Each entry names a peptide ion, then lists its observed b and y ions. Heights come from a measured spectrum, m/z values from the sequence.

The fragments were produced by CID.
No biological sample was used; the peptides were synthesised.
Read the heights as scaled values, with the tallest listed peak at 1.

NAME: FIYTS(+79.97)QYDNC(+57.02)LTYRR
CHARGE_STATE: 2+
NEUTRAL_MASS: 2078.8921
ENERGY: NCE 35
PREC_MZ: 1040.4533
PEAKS
491.748 / 0.02 <y7^2>
694.822 / 0.08 <y10^2>
868.446 / 0.02 <y6>
910.377 / 0.01 <y13^2>
982.489 / 1.00 <y7>
983.391 / 0.07 <b7>
1098.418 / 0.03 <b8>
END

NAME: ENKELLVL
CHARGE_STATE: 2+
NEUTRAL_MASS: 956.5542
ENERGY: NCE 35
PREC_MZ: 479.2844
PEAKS
231.170 / 0.54 <y2>
344.254 / 0.16 <y3>
357.742 / 0.03 <y6^2>
364.203 / 0.03 <b6^2>
372.188 / 0.02 <b3>
413.737 / 1.00 <b7^2>
414.763 / 0.03 <y7^2>
457.338 / 0.08 <y4>
501.230 / 0.02 <b4>
586.381 / 0.02 <y5>
614.314 / 0.10 <b5>
714.476 / 0.08 <y6>
727.398 / 0.35 <b6>
826.467 / 0.40 <b7>
END

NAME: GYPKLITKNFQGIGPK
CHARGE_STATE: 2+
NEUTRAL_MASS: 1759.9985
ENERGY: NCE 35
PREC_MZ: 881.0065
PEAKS
301.187 / 0.06 <y3>
414.271 / 0.01 <y4>
446.240 / 0.02 <b4>
471.293 / 0.05 <y5>
559.324 / 0.11 <b5>
581.835 / 0.02 <b10^2>
599.351 / 0.02 <y6>
658.390 / 0.05 <y12^2>
672.408 / 0.15 <b6>
722.438 / 0.03 <y13^2>
730.917 / 0.01 <b13^2>
746.420 / 0.07 <y7>
759.427 / 0.01 <b14^2>
770.964 / 1.00 <y14^2>
773.456 / 0.06 <b7>
807.954 / 0.02 <b15^2>
852.496 / 0.09 <y15^2>
860.462 / 0.25 <y8>
901.551 / 0.05 <b8>
988.557 / 0.15 <y9>
1015.594 / 0.02 <b9>
1089.605 / 0.42 <y10>
1162.662 / 0.02 <b10>
1202.689 / 0.35 <y11>
1290.720 / 0.04 <b11>
1315.773 / 0.19 <y12>
1347.742 / 0.01 <b12>
1443.868 / 0.04 <y13>
1460.826 / 0.11 <b13>
1517.848 / 0.03 <b14>
1540.921 / 0.01 <y14>
END

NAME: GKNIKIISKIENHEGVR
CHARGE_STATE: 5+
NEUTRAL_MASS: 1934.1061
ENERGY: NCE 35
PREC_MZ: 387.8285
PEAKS
175.119 / 0.39 <y1>
181.120 / 0.02 <b5^3>
186.124 / 0.16 <b2>
199.775 / 0.06 <y5^3>
230.629 / 0.04 <y4^2>
271.176 / 0.06 <b5^2>
274.187 / 0.09 <y2>
280.803 / 0.01 <y7^3>
299.159 / 0.13 <y5^2>
300.167 / 0.08 <b3>
318.498 / 0.70 <y8^3>
327.719 / 0.14 <b6^2>
328.218 / 0.08 <b9^3>
331.209 / 0.84 <y3>
356.180 / 0.31 <y6^2>
361.196 / 0.13 <y9^3>
365.913 / 0.71 <b10^3>
390.207 / 0.02 <y10^3>
408.927 / 0.09 <b11^3>
413.251 / 0.29 <b4>
420.702 / 0.42 <y7^2>
427.777 / 0.80 <b8^2>
446.942 / 0.08 <b12^3>
460.251 / 0.84 <y4>
465.597 / 0.53 <y12^3>
477.244 / 0.57 <y8^2>
491.824 / 0.32 <b9^2>
492.628 / 1.00 <b13^3>
508.295 / 0.14 <y13^3>
535.642 / 0.01 <b14^3>
541.346 / 0.24 <b5>
545.990 / 0.05 <y14^3>
548.366 / 0.02 <b10^2>
554.649 / 0.02 <b15^3>
584.004 / 0.01 <y15^3>
584.807 / 0.47 <y10^2>
587.672 / 0.03 <b16^3>
597.310 / 0.03 <y5>
612.887 / 0.01 <b11^2>
641.349 / 0.10 <y11^2>
654.430 / 0.08 <b6>
669.909 / 0.03 <b12^2>
697.891 / 0.02 <y12^2>
711.353 / 0.02 <y6>
767.514 / 0.04 <b7>
840.396 / 0.01 <y7>
854.546 / 0.04 <b8>
END

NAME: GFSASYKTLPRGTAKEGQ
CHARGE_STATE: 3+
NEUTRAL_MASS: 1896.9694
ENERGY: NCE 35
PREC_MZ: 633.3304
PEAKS
205.097 / 0.03 <b2>
231.121 / 0.03 <y4^2>
266.640 / 0.03 <y5^2>
292.129 / 0.06 <b3>
317.164 / 0.01 <y6^2>
345.674 / 0.03 <y7^2>
363.166 / 0.18 <b4>
421.706 / 0.04 <b8^2>
450.198 / 0.04 <b5>
461.235 / 0.04 <y4>
472.251 / 0.08 <y9^2>
528.793 / 0.15 <y10^2>
532.273 / 0.05 <y5>
579.317 / 0.36 <y11^2>
604.825 / 0.15 <b11^2>
613.262 / 0.09 <b6>
643.365 / 0.19 <y12^2>
683.859 / 0.01 <b13^2>
690.342 / 0.08 <y7>
719.378 / 0.05 <b14^2>
724.896 / 0.45 <y13^2>
741.357 / 0.01 <b7>
768.412 / 0.95 <y14^2>
783.425 / 0.19 <b15^2>
803.931 / 0.47 <y15^2>
842.404 / 0.04 <b8>
847.447 / 1.00 <y16^2>
876.457 / 0.29 <b17^2>
920.981 / 0.03 <y17^2>
943.496 / 0.05 <y9>
955.488 / 0.05 <b9>
1157.627 / 0.05 <y11>
END

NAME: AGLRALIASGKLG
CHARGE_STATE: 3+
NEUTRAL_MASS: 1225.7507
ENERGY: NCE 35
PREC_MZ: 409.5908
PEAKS
129.066 / 0.01 <b2>
159.113 / 0.02 <y3^2>
231.140 / 0.14 <y5^2>
266.658 / 0.58 <y6^2>
291.690 / 0.41 <b6^2>
317.218 / 0.02 <y3>
323.200 / 0.15 <y7^2>
348.232 / 1.00 <b7^2>
374.240 / 0.48 <y4>
383.750 / 0.66 <b8^2>
398.251 / 0.08 <b4>
427.266 / 0.36 <b9^2>
461.272 / 0.98 <y5>
469.288 / 0.05 <b5>
493.311 / 0.06 <y10^2>
519.825 / 0.03 <b11^2>
532.309 / 0.97 <y6>
549.853 / 0.05 <y11^2>
576.367 / 0.08 <b12^2>
578.364 / 0.04 <y12^2>
582.372 / 0.67 <b6>
645.393 / 0.10 <y7>
695.456 / 0.47 <b7>
766.493 / 0.06 <b8>
END

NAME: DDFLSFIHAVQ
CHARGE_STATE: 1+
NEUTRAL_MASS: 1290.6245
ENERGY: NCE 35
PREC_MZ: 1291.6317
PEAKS
454.241 / 0.06 <y4>
567.325 / 0.02 <y5>
714.393 / 0.01 <y6>
725.314 / 0.04 <b6>
801.425 / 0.02 <y7>
838.398 / 0.07 <b7>
914.509 / 0.01 <y8>
975.457 / 0.38 <b8>
1046.494 / 0.78 <b9>
1061.578 / 0.10 <y9>
1145.563 / 1.00 <b10>
1176.605 / 0.05 <y10>
END

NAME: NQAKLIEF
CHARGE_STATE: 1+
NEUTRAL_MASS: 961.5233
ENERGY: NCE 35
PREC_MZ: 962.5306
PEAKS
295.129 / 0.01 <y2>
314.146 / 0.15 <b3>
408.213 / 0.03 <y3>
442.241 / 0.12 <b4>
521.297 / 0.02 <y4>
555.325 / 0.59 <b5>
649.392 / 0.17 <y5>
668.409 / 1.00 <b6>
720.429 / 0.15 <y6>
797.452 / 0.86 <b7>
848.488 / 0.03 <y7>
END